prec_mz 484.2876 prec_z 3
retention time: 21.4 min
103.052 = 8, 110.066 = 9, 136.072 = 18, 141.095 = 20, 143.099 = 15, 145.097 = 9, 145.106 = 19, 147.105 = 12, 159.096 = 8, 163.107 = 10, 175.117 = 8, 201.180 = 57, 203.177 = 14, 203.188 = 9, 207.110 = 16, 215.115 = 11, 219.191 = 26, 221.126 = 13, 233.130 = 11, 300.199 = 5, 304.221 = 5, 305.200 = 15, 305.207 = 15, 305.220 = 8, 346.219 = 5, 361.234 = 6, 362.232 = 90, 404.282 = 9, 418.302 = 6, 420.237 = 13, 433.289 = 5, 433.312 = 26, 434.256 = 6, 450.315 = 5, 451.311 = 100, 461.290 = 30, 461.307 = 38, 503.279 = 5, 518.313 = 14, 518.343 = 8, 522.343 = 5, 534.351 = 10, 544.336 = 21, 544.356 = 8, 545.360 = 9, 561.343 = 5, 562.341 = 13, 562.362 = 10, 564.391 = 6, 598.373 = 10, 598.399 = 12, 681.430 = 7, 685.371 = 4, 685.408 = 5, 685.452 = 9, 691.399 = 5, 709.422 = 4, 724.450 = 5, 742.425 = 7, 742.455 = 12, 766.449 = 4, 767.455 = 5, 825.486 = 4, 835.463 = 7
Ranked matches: {"[iTRAQ8plex]-GVTFGSFK[iTRAQ8plex]": "very strong, 98%"}
Modifications: an iTRAQ 8-plex tag on the N-terminus and an iTRAQ 8-plex tag on K8 | Formula: C54[13C]14H107N15[15N]2O17 | Theoretical neutral mass: 1449.8441 Da | Error: -2.2 ppm | Stretches of unproven order: none
Peak identities: whole tag (305.207); b1 (362.232); a2 (433.312); y1 (451.311); b2 (461.307); a3 (534.351); b3-H2O (544.336); b3 (562.341); y2 (598.373); y3 (685.408); b4-H2O (691.399); b4 (709.422); y4 (742.425); b5 (766.449); b6-H2O (835.463)

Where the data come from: The sample analysed here came from Arachis hypogaea. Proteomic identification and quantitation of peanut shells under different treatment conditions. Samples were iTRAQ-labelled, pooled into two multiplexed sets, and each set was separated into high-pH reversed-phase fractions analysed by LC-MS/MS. Sample conditions: run type: fraction series; material: shell; extract: high-pH reversed-phase peptide fraction; itraq channels: mixed treatment conditions. The digesting enzyme was trypsin. Spectra from TripleTOF 5600.